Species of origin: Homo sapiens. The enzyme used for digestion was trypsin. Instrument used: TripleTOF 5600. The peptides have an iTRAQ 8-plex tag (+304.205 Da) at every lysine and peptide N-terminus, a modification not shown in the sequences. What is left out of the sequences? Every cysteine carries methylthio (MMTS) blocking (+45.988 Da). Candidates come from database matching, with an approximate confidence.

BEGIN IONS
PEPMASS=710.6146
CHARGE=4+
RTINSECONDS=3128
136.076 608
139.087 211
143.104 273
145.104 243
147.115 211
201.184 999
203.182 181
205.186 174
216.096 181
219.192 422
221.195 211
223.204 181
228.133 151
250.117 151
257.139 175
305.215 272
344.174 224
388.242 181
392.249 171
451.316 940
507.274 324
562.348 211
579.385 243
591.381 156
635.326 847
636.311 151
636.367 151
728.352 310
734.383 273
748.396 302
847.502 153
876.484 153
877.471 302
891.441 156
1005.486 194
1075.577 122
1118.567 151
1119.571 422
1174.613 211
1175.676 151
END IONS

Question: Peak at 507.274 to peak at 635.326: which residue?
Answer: Taking the difference yields 128.052, in agreement with glutamine (Q), residue mass 128.059.

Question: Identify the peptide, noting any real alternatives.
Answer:
  SDQLQQAVQSQGFINYCQK [almost certain, 99%]

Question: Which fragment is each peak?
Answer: 136.076 immonium Y, 305.215 tag ion, 392.249 b1, 451.316 y1, 507.274 b2, 562.348 y2-NH3, 579.385 y2, 635.326 b3, 876.484 b5, 891.441 y4, 1005.486 y5, 1075.577 b7, 1118.567 y6